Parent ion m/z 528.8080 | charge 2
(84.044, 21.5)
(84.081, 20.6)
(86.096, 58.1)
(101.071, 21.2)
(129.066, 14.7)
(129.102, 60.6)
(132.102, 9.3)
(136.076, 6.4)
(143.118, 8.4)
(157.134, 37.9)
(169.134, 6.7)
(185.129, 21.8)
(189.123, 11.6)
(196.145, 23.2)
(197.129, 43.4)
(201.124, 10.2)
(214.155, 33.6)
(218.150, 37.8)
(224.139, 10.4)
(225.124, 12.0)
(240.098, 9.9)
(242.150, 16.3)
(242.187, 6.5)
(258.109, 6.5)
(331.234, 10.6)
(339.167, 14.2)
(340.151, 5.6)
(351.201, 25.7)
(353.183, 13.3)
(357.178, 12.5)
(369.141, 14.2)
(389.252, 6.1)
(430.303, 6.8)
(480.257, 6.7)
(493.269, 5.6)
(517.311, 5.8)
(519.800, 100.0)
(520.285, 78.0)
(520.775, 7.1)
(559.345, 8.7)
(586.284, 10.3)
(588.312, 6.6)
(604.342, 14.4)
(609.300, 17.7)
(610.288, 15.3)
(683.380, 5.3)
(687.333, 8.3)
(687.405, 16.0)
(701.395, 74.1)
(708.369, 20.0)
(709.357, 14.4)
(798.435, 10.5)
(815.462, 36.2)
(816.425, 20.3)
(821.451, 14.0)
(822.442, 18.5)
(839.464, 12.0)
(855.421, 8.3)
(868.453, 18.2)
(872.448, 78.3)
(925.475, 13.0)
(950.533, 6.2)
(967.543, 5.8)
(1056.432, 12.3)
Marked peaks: 218.150: y2+ +KA | 331.234: y3+ +I | 430.303: y4+ +V | 559.345: y5+ +E | 687.405: y6+ +Q | 815.462: y7+ +Q | 242.150: b2+ +QI | 839.464: b7+ | 201.124: y2-NH3+ | 798.435: y7-NH3+ | 224.139: b2-H2O+ | 225.124: b2-NH3+ | 353.183: b3-NH3+ | 480.257: b4-H2O+ | 609.300: b5-H2O+ | 610.288: b5-NH3+ | 708.369: b6-H2O+ | 709.357: b6-NH3+ | 821.451: b7-H2O+ | 822.442: b7-NH3+ | 950.533: b8-NH3+ | 101.071: a1+ | 214.155: a2+ | 519.800: p-H2O++ | 240.098: internal-QE-H2O | 242.187: internal-IK | 258.109: internal-QE | 84.044: imm(E-H2O) | 84.081: imm(K-NH3) | 86.096: imm(L/I)
Assignment: QIQQEVIKA (firm)
Explained intensity: 46%
Backbone bonds with an ion: 6 of 8
From protein: Protein C10 (C12orf57, Q99622)
Position in protein: 60-68
Taxon: Homo sapiens
Order not fixed by the main ion series: Q1-I2, K8-A9
Looks chimeric with: QLDPSQRTL (2+), giving 132.102: y1+ | 357.178: b3+ | 389.252: y3+ | 517.311: y4+ | 604.342: y5+ | 701.395: y6+ | 816.425: y7+

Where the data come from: Biological source: Homo sapiens. Conditions of this sample: run type: fraction series; strain: SK-N-MC expressing HLA-A*02:01; material: cells; health: Ewing sarcoma; treatment: untreated; extract: HLA class I peptides (bb7.2 immunoprecipitation); fraction: 3. Protease: none. Spectra were acquired on Orbitrap Fusion.